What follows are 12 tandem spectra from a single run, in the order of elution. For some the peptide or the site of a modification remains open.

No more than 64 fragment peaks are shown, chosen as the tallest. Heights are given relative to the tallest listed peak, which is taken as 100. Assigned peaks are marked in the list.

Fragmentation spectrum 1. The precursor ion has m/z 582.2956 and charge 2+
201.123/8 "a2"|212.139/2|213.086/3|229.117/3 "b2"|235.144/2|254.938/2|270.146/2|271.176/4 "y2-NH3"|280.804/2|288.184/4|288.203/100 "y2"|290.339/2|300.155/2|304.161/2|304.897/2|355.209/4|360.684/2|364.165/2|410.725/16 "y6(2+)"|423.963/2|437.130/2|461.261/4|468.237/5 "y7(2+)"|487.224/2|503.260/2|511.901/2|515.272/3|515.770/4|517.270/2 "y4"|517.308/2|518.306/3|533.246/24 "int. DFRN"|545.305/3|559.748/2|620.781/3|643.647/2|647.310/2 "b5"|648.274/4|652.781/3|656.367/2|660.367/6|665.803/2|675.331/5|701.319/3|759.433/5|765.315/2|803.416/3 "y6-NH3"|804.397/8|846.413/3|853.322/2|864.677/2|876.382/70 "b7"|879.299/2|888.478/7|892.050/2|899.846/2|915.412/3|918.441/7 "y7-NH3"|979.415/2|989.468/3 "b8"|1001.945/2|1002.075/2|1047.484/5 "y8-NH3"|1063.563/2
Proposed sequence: VEDFRNDIR
Posterior probability: 98%
Elemental formula: C49H78N16O17
Precursor mass error: +3.1 ppm
Intensity explained: 64%

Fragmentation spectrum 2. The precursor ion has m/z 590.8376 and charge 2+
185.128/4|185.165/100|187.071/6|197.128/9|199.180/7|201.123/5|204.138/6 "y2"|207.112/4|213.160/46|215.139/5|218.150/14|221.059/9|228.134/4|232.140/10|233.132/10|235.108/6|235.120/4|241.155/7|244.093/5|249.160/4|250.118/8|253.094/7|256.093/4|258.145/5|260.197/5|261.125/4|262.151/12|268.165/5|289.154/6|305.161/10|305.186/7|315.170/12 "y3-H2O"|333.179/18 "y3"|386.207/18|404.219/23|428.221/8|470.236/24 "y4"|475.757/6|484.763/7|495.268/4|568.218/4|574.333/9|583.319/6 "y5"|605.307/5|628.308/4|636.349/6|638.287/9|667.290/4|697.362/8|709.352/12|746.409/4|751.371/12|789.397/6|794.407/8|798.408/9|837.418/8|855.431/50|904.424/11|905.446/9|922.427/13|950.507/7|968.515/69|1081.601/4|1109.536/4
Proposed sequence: (ac)-NKVTLLHEGK
Posterior probability: 70%
Could also be: NK(ac)VTLLHEGK (prob. 20%)
The doubt is over which residue is modified.

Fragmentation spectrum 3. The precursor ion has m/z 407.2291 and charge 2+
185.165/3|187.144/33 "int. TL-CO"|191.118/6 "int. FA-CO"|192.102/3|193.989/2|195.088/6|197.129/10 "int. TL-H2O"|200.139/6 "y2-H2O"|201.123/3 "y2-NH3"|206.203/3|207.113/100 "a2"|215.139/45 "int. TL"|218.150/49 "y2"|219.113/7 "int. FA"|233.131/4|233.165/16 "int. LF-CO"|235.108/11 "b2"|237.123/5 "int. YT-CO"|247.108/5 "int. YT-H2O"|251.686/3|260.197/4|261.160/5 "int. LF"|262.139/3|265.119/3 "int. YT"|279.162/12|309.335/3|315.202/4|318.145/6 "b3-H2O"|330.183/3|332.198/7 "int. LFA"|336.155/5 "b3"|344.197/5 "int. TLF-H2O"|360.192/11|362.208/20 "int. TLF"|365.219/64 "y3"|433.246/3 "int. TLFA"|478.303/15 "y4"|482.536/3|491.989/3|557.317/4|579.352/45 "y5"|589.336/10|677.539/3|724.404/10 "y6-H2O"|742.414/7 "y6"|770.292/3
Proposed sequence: AYTLFAK
Posterior probability: 99%
Elemental formula: C40H60N8O10
Precursor mass error: +0.5 ppm
Intensity explained: 85%

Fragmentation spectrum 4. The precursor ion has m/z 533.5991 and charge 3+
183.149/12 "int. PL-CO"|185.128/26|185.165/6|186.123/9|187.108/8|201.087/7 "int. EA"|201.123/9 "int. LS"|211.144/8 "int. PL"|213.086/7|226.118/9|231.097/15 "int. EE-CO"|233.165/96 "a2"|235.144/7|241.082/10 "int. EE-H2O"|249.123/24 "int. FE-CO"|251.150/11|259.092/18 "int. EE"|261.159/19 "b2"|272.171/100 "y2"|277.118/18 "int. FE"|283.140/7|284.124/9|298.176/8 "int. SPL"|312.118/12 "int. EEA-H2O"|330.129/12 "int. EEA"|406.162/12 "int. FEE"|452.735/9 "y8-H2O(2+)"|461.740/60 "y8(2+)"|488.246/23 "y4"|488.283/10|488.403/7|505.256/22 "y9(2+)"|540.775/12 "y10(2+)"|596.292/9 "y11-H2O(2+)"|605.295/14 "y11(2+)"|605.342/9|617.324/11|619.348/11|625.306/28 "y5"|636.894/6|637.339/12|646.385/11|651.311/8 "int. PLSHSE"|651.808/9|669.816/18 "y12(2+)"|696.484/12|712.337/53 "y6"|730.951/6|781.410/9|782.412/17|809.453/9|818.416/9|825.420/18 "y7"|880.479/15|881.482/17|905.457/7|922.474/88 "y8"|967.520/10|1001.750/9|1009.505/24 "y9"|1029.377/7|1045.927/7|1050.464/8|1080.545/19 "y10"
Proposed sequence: LFEEASPLSHSEPR
Posterior probability: 99%
Elemental formula: C70H107N19O24
Precursor mass error: +1.1 ppm
Intensity explained: 71%

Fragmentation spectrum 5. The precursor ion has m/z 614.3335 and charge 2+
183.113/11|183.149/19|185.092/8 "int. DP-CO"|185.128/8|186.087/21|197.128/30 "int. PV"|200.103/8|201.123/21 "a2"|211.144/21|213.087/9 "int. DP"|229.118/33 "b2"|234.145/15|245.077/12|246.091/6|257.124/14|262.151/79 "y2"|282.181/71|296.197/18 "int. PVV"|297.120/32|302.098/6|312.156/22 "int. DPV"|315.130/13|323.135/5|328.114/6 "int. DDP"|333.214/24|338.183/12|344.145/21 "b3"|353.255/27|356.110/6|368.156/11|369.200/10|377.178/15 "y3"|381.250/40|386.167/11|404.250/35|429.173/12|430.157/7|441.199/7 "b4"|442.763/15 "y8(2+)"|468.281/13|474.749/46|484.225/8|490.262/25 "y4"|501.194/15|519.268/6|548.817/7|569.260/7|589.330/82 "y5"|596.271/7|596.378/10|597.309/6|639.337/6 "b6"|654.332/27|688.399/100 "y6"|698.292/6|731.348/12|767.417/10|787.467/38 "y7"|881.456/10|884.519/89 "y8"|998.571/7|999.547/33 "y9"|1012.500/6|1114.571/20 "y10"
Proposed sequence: LDDPVVVIDSR
Posterior probability: 99%
Elemental formula: C53H90N14O19
Precursor mass error: +1.4 ppm
Intensity explained: 51%

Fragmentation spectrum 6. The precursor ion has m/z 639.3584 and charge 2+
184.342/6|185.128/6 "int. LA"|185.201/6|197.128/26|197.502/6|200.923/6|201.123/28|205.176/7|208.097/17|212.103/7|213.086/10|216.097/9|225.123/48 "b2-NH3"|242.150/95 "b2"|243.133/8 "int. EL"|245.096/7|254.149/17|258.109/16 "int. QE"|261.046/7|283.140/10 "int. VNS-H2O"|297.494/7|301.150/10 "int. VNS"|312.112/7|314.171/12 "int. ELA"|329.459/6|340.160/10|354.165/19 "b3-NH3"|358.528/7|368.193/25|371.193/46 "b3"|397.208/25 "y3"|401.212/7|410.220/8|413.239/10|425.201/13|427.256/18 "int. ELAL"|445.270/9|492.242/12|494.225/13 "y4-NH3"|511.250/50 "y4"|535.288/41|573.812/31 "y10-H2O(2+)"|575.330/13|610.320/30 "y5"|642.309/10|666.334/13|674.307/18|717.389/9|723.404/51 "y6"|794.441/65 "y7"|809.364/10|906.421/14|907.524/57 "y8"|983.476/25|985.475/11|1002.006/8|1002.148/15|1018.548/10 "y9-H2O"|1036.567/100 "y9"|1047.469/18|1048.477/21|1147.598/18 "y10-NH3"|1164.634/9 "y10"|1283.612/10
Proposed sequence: LQELALVNSYK
Posterior probability: 99%
Elemental formula: C58H96N14O18
Precursor mass error: -0.4 ppm
Intensity explained: 59%

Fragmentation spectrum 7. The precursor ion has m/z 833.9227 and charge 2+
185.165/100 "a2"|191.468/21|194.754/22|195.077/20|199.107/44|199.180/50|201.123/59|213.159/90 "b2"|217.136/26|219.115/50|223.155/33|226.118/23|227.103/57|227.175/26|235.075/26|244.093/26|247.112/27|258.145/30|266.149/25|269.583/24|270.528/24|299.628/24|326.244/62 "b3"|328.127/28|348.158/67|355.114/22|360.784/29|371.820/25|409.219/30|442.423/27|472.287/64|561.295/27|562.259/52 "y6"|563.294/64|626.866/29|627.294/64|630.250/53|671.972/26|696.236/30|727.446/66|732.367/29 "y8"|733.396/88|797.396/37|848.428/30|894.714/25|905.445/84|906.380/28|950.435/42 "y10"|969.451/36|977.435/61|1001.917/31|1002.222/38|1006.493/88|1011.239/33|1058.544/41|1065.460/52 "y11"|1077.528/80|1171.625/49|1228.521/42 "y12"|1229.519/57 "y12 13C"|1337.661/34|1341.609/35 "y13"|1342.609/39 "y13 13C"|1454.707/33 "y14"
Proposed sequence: VIILYDSMAVGGSADR
Posterior probability: 90%
Elemental formula: C72H119N19O24S
Precursor mass error: -5.3 ppm
Intensity explained: 23%
Likely interfering peptide: VTM(ox)VASGGLGHVYLHTTNPEIATGDGIAM(ox)AYR (4+), giving 201.123: b2; 348.158: b3; 409.219: y3; 627.294: y5; 797.396: y7; 969.451: y9

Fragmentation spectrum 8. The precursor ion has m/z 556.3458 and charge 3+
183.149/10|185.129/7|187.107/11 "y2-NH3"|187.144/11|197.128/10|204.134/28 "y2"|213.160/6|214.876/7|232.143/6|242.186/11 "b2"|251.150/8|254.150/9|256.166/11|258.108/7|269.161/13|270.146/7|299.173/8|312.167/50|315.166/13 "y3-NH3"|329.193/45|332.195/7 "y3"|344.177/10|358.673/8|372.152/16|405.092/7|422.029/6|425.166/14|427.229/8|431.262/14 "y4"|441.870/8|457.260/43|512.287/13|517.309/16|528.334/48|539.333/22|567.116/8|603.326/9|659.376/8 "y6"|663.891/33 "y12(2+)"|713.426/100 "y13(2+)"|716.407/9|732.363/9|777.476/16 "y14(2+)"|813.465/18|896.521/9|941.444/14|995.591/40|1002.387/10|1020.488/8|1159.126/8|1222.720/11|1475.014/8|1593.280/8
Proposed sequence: IKVTLRPSILDVQGK
Posterior probability: 99%
Elemental formula: C75H135N21O21
Precursor mass error: +0.9 ppm
Intensity explained: 28%

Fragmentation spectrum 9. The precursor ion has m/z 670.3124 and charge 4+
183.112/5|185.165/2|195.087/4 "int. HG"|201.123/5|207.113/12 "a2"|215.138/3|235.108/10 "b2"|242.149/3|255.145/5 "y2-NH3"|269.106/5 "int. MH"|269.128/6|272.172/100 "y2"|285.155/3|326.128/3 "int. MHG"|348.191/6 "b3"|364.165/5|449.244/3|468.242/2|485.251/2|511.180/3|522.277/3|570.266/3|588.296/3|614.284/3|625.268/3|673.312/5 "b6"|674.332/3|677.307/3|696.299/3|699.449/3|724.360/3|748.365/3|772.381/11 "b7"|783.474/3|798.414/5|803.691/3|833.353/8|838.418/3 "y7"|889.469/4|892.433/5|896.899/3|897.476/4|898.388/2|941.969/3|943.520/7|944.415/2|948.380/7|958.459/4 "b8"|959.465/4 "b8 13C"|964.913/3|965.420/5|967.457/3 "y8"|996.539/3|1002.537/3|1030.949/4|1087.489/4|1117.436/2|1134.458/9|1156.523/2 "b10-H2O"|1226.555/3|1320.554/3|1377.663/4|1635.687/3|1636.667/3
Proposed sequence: AYIMHGVWESVWDHENSHLDPR
Posterior probability: 90%
Elemental formula: C120H168N34O35S
Precursor mass error: +2.7 ppm
Intensity explained: 50%

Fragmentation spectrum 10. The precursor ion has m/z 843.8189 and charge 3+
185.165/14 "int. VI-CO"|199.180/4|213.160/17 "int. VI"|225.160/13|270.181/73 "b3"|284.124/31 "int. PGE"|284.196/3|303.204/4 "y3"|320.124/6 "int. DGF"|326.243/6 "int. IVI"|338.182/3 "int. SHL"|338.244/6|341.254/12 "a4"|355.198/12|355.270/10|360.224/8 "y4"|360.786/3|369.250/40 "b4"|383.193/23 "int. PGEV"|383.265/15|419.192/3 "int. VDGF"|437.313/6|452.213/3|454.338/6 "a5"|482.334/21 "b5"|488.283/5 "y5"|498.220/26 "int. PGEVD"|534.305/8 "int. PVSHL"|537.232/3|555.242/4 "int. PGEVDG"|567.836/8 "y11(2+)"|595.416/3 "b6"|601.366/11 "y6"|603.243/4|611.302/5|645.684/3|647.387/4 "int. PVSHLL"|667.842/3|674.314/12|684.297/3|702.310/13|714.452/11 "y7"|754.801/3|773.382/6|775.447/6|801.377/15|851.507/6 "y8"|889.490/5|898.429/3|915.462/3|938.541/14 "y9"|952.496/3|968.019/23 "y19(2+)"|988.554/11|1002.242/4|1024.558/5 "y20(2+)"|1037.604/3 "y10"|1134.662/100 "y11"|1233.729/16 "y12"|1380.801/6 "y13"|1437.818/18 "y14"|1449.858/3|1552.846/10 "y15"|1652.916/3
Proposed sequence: GVIVILPGEVDGFVPVSHLLQGGVK
Posterior probability: 99%
Elemental formula: C118H193N29O32
Precursor mass error: -0.7 ppm
Intensity explained: 75%

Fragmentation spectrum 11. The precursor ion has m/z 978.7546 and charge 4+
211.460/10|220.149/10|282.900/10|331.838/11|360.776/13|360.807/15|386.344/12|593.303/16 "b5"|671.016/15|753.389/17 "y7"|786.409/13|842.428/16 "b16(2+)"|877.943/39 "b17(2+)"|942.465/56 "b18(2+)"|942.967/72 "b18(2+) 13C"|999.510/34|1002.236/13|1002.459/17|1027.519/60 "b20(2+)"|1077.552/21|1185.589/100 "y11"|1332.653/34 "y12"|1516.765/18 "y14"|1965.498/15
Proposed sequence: (pyro)-QRPDILAAEAELHAANAEIGVATAALFPSFTLTGSYGR
Posterior probability: 60%
Could also be: another sequence or form (prob. 40%)

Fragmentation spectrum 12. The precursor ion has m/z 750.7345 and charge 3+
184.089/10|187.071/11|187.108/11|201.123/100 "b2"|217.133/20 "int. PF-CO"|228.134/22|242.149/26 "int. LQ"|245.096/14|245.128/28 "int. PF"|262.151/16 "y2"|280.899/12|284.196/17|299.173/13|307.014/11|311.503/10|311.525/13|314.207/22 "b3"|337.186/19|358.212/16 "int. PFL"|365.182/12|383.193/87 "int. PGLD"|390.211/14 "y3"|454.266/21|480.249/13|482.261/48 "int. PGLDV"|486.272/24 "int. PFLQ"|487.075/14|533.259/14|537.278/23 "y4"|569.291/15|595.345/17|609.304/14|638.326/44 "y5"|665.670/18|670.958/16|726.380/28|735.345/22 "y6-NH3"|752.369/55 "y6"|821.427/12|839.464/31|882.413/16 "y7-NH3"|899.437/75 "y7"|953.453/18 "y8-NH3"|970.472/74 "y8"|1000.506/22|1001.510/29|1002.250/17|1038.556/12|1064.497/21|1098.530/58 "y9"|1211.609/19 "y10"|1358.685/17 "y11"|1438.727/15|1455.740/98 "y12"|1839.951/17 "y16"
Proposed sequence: SILPGLDVPFLQAFNTFQSR
Posterior probability: 99%
Elemental formula: C105H160N26O29
Precursor mass error: -1.2 ppm
Intensity explained: 65%

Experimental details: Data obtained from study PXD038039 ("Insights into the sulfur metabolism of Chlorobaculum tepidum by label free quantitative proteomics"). Sample source (organism): Chlorobaculum tepidum TLS. Label-free proteomics of the green sulfur bacterium Chlorobaculum tepidum at different metabolic states: sulfur production (10 h), start (20 h) and end (40 h) of sulfur consumption after incubation. Whole cell lysates and purified extracellular sulfur globules were analysed. The sample: material: whole cell lysate; time: 20 hours post incubation. Digestion of the proteins employed trypsin. Fragment ions were generated by HCD.